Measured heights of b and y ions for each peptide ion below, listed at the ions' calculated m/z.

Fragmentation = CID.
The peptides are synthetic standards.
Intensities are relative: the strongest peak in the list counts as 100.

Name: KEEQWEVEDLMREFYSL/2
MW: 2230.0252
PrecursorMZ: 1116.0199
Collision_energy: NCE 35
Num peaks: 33
387.187 4 b3
515.246 3 b4
529.266 1 y4
651.805 1 y10++
658.308 1 y5
701.325 9 b5
765.861 2 y12++
787.369 9 b12++
814.409 31 y6
830.368 15 b6
851.891 19 b13++
858.901 2 y13++
922.930 3 y14++
925.425 42 b14++
929.436 19 b7
945.450 32 y7
987.451 1 y15++
1006.957 100 b15++
1050.473 65 b16++
1051.972 15 y16++
1058.534 90 y8
1173.506 78 b9
1286.590 10 b10
1302.604 44 y10
1401.672 40 y11
1417.630 13 b11
1530.714 28 y12
1573.732 7 b12
1702.774 4 b13
1716.794 19 y13
1844.852 6 y14
1849.843 2 b14
1973.895 7 y15

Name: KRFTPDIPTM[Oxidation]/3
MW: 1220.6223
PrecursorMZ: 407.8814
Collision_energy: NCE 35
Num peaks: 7
166.053 17 y1
267.101 2 y2
364.154 6 y3
373.203 5 b6++
429.745 11 b7++
478.272 5 b8++
528.795 100 b9++

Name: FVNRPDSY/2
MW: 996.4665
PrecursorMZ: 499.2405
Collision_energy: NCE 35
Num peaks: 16
182.081 44 y1
247.144 41 b2
269.113 9 y2
361.187 6 b3
365.188 6 b6++
376.172 3 y6++
384.140 94 y3
408.704 69 b7++
425.706 9 y7++
481.193 84 y4
517.288 28 b4
637.294 12 y5
729.368 19 b6
751.337 100 y6
816.400 44 b7
850.405 3 y7

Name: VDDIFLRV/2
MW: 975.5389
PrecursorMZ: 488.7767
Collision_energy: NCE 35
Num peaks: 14
215.103 19 b2
274.187 19 y2
330.130 25 b3
387.271 27 y3
430.237 48 b7++
439.243 2 y7++
443.214 30 b4
534.340 100 y4
590.282 11 b5
647.424 15 y5
703.366 9 b6
762.451 44 y6
859.467 12 b7
877.478 8 y7

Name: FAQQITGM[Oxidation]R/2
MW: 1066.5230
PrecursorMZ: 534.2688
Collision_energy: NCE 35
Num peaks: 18
175.119 3 y1
219.113 8 b2
240.615 3 y4++
322.154 3 y2
347.171 14 b3
379.176 43 y3
425.216 46 y7++
460.735 10 y8++
475.230 19 b4
480.223 100 y4
588.314 37 b5
593.308 44 y5
689.362 17 b6
721.366 54 y6
746.383 2 b7
849.425 16 y7
893.419 5 b8
920.462 3 y8